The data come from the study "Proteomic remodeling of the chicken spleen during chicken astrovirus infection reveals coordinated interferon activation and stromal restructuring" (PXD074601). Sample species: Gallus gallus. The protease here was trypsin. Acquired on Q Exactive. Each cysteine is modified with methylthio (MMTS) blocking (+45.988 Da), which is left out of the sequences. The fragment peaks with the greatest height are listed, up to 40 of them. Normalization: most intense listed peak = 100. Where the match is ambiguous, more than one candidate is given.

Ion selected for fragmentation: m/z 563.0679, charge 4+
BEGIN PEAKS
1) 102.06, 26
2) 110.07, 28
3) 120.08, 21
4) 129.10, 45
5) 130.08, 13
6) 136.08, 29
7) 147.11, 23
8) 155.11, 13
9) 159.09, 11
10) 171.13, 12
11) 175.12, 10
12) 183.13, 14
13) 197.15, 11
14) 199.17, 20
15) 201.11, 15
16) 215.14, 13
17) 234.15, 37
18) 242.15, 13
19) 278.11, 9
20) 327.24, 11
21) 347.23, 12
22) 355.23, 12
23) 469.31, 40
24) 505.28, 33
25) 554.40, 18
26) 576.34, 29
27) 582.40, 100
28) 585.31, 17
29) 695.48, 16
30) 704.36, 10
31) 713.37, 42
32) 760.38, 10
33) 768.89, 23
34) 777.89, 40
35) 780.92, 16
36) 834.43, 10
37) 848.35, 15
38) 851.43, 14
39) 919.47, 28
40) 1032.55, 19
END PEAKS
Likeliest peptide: KVVAALIEAANHIDDIAGTLSK (confidence 99%)
Molecular formula: C99H169N27O32 | Calculated mass: 2248.2427 Da | Share of listed intensity explained: 66% | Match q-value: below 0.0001 | Residues whose order the peaks leave open: K1-V3, A9-N11, A17-T19
Identified fragments:
b6: 582.40
y14++: 713.37
b5: 469.31
y15++: 777.89
y2: 234.15
y6: 576.34
immonium H: 110.07
y9: 919.47
immonium E: 102.06
y1: 147.11
y15-H2O++: 768.89
y10: 1032.55
a6: 554.40
y11++: 585.31
b15++: 780.92
b7: 695.48
int. TL: 215.14
int. VAA: 242.15
y3: 347.23
int. VAAL: 355.23
b3: 327.24
y16++: 834.43
y14-H2O++: 704.36